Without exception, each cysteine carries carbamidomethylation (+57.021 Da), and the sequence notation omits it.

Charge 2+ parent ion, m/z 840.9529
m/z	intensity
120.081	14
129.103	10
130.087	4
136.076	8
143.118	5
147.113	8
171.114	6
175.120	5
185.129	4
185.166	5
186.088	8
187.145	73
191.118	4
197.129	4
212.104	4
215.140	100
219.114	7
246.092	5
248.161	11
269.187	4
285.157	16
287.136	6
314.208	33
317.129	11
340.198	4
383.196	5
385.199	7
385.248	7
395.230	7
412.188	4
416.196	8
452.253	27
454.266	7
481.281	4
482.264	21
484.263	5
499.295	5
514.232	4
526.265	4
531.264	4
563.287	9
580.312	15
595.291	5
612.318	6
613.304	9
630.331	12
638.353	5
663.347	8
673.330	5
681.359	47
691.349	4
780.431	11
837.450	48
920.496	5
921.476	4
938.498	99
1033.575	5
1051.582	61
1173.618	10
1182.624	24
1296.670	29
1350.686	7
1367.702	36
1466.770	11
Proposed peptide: TLVANMITGVTQGFTK (99%)
Mods: none; Chemical formula: C74H125N19O23S; Theoretical neutral mass: 1679.8916 Da; Cleavages seen: 14 of 15; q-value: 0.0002; Observed mass: 1679.891 Da; Order taken from the database: T1-L2
Fragment annotation:
  120.081 immonium F
  129.103 y1-H2O
  130.087 y1-NH3
  143.118 internal-VA-CO
  147.113 y1
  171.114 internal-VA
  186.088 internal-AN
  187.145 a2
  197.129 b2-H2O
  215.140 b2
  246.092 internal-NM
  248.161 y2
  285.157 internal-VAN
  287.136 internal-TQG
  314.208 b3
  317.129 internal-ANM
  385.248 b4
  395.230 y3
  416.196 internal-VANM
  452.253 y4
  481.281 b5-H2O
  482.264 b5-NH3
  499.295 b5
  563.287 y5-NH3
  580.312 y5
  612.318 b6-H2O
  613.304 b6-NH3
  630.331 b6
  663.347 y6-H2O
  681.359 y6
  780.431 y7
  837.450 y8
  920.496 y9-H2O
  921.476 y9-NH3
  938.498 y9
  1033.575 y10-H2O
  1051.582 y10
  1182.624 y11
  1296.670 y12
  1350.686 y13-NH3
  1367.702 y13
  1466.770 y14

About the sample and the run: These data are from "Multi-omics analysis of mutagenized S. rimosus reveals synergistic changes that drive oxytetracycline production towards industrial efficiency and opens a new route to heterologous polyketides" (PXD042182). Species sampled: Streptomyces rimosus subsp. rimosus. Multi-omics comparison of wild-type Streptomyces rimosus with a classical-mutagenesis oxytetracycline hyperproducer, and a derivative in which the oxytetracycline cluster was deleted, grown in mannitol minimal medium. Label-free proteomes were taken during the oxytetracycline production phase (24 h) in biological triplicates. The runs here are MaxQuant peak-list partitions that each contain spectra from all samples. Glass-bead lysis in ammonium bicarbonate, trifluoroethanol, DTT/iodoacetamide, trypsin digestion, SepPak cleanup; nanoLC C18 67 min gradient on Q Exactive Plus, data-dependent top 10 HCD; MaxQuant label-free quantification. Experimental condition: material: cells. Digestion enzyme: trypsin. Peaks come from MaxQuant's processed lists, in which most multiply charged fragments are given as 1+.